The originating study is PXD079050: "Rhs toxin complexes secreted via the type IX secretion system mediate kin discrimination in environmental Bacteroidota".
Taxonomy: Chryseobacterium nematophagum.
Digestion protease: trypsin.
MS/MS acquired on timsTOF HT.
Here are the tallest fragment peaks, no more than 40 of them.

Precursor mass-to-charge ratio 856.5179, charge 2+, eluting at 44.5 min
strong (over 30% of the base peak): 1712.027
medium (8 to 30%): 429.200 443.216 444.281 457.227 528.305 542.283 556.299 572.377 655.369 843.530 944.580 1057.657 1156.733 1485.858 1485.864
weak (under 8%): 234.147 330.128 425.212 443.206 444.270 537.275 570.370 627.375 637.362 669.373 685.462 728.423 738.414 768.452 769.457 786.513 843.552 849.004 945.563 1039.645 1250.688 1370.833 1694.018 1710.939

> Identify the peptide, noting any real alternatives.
LIDDVVITGTIKPISK
Chance of being right: 99%

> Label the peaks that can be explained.
ion	m/z
p	1712.027
y11	1156.733
b6	655.369
y10	1057.657
y8	843.530
y4	444.281
b5	556.299
b4	457.227
y14	1485.858
y9	944.580
int. IDDV	443.216
int. DDVV	429.200
a5	528.305
y5	572.377
y7	786.513
y6	685.462
int. DDV	330.128
a6	627.375
y10-H2O	1039.645
y13	1370.833
b7	768.452
y2	234.147
b6-H2O	637.362

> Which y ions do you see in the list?
y2, y4, y5, y6, y7, y8, y9, y10, y11, y13 and y14.